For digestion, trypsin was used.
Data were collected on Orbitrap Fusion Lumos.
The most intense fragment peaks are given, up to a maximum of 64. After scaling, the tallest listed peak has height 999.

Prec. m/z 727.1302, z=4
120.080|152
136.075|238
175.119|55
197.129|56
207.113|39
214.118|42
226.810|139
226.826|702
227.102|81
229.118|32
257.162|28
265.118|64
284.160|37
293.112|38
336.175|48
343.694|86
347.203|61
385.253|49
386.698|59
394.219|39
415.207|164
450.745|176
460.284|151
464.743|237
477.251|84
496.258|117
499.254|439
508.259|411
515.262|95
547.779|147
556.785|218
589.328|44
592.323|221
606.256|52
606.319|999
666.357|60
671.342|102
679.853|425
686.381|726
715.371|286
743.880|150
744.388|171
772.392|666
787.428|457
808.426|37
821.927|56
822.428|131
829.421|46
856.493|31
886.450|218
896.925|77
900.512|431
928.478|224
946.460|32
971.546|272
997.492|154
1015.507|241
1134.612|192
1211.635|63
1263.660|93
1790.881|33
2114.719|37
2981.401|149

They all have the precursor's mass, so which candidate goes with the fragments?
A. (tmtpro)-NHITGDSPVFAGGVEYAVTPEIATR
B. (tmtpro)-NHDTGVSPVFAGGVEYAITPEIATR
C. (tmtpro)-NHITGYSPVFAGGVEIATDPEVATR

Chosen: B ((tmtpro)-NHDTGVSPVFAGGVEYAITPEIATR). The matched b and y ions number 9 for A, 29 for B and 2 for C.

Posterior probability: 99%
What each peak is: 120.080 = Imm-F; 136.075 = Imm-Y; 175.119 = y1; 197.129 = internal PV; 214.118 = internal GGV; 227.102 = internal PE; 229.118 = internal VE; 265.118 = internal EY-CO; 284.160 = internal VSP; 293.112 = internal EY; 336.175 = b3(2+); 343.694 = y6(2+); 347.203 = y3; 386.698 = b4(2+); 394.219 = y7(2+); 415.207 = b5(2+); 460.284 = y4; 464.743 = b6(2+); 499.254 = b7-H2O(2+); 508.259 = b7(2+); 547.779 = b8-H2O(2+); 556.785 = b8(2+); 589.328 = y5; 606.319 = b9(2+); 671.342 = b3; 679.853 = b10(2+); 686.381 = y6; 715.371 = b11(2+); 743.880 = b12(2+); 744.388 = b12(2+)+i; 772.392 = b4; 787.428 = y7; 821.927 = b14(2+); 886.450 = b15(2+); 900.512 = y8; 928.478 = b6; 971.546 = y9; 997.492 = b7-H2O; 1015.507 = b7; 1134.612 = y10; 1211.635 = b9; 1263.660 = y11